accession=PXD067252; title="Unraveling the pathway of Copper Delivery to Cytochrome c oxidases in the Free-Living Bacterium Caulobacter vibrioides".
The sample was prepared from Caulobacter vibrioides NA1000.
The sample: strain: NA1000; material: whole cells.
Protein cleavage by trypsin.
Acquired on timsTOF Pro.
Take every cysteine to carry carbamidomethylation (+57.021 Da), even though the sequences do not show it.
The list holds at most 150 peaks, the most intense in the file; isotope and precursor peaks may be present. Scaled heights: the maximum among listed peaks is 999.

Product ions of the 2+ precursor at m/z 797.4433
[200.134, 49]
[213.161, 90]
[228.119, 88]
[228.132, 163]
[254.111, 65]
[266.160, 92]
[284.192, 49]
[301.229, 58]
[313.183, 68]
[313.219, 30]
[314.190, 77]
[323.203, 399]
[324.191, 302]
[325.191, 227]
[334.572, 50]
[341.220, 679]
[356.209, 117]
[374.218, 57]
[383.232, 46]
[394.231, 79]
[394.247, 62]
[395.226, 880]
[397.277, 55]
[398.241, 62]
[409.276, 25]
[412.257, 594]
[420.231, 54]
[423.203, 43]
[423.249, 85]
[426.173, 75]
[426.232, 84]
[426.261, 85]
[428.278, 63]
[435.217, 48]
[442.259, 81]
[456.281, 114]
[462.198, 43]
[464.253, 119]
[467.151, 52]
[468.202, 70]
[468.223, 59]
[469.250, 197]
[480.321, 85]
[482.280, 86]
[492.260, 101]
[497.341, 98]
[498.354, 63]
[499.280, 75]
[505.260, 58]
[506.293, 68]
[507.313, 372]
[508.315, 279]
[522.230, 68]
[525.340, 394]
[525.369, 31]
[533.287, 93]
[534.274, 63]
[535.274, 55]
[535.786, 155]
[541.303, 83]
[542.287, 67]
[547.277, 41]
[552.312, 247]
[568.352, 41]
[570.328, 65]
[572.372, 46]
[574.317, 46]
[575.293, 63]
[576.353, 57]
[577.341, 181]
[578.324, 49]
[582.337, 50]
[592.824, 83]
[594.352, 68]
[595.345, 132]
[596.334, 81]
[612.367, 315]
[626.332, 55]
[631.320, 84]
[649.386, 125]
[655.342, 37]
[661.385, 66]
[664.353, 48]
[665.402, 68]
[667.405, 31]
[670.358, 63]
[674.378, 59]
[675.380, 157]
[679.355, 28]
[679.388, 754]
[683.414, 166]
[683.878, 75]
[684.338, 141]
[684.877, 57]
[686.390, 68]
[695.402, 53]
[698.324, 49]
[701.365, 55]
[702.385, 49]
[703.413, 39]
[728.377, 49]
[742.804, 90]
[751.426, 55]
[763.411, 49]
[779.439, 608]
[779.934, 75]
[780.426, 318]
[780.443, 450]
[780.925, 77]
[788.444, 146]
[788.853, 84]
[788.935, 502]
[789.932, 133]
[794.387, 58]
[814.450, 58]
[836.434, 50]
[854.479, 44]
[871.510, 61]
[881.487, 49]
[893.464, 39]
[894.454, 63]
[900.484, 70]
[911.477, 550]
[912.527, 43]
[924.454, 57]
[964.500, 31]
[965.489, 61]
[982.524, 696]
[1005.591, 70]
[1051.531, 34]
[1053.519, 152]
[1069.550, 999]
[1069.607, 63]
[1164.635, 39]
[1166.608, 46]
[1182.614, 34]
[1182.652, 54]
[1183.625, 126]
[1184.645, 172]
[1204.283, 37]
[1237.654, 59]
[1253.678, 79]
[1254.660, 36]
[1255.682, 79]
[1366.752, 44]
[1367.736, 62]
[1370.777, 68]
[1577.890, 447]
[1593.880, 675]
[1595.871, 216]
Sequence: QVLALSAMTPINAHK
Match confidence: 99%
PTMs: none
Matched intensity: 50%
Backbone bonds with an ion: 10 of 14
Protein match: Ring hydroxylating diooxygenase (CCNA_00774, A0A0H3C7S2)
Organism: Caulobacter vibrioides
Residues the ladder does not order: Q1-V2, N12-K15
Labelled peaks: 1069.550 is y(10), 395.226 is b(4)-17, 679.388 is y(6), 982.524 is y(9), 341.220 is b(3), 1593.880 is prec, 412.257 is b(4), 911.477 is y(8), 788.935 is prec-17^2, 323.203 is b(3)-18, 525.340 is b(5), 780.426 is y(7), 612.367 is b(6), 324.191 is b(3)-17, 469.250 is y(4), 683.414 is b(7), 228.132 is b(2), 788.444 is prec-18^2, 595.345 is b(6)-17, 533.287 is internal-PINAH, 266.160 is y(2)-18, 213.161 is internal-VL, 426.232 is internal-TPIN, 1253.678 is y(12), 683.878 is y(13)^2, 594.352 is b(6)-18, 665.402 is b(7)-18, 894.454 is y(8)-17, 394.247 is b(4)-18, 965.489 is y(9)-17, 814.450 is b(8), 582.337 is y(5), 763.411 is y(7)-17, 1366.752 is y(13), 893.464 is y(8)-18, 1164.635 is y(11)-18, 1051.531 is y(10)-18, 1182.614 is y(11), 964.500 is y(9)-18, 313.219 is a(3)